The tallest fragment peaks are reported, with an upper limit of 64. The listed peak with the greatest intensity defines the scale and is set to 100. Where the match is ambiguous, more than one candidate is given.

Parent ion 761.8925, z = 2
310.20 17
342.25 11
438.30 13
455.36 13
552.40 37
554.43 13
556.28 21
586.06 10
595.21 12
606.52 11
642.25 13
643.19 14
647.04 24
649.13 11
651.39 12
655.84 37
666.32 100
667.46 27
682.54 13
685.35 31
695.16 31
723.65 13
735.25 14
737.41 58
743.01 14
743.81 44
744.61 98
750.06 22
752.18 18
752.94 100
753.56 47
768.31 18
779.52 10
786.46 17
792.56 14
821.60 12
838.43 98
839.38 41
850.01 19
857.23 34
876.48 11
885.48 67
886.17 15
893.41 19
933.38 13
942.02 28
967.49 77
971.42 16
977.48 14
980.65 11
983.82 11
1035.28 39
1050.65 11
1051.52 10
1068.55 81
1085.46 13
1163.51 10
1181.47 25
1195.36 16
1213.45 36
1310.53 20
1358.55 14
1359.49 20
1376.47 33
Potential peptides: {"LVELTETANNQYK": 0.99}
Modified residues: none | Intensity explained: 56% | Cleavages seen: 11 of 12 | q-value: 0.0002 | Observed mass: 1521.770 Da | Order not fixed by the main ion series: L1-V2
Marked peaks: 310.20 y_2, 342.25 b_3, 438.30 y_3, 455.36 b_4, 552.40 y_4, 556.28 b_5, 655.84 y_11^2+, 666.32 y_5, 667.46 y_5 isotope, 685.35 b_6, 737.41 y_6, 752.94 parent-18^2+, 768.31 b_7-18, 786.46 b_7, 838.43 y_7, 839.38 y_7 isotope, 857.23 b_8, 967.49 y_8, 971.42 b_9, 1068.55 y_9, 1085.46 b_10, 1163.51 y_10-18, 1181.47 y_10, 1213.45 b_11, 1310.53 y_11, 1358.55 b_12-18, 1376.47 b_12

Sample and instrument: The study's record names Bathymodiolus thermophilus and Bathymodiolus azoricus. The enzyme used for digestion was trypsin. MS2 resolution: low (0.5 m/z tolerance).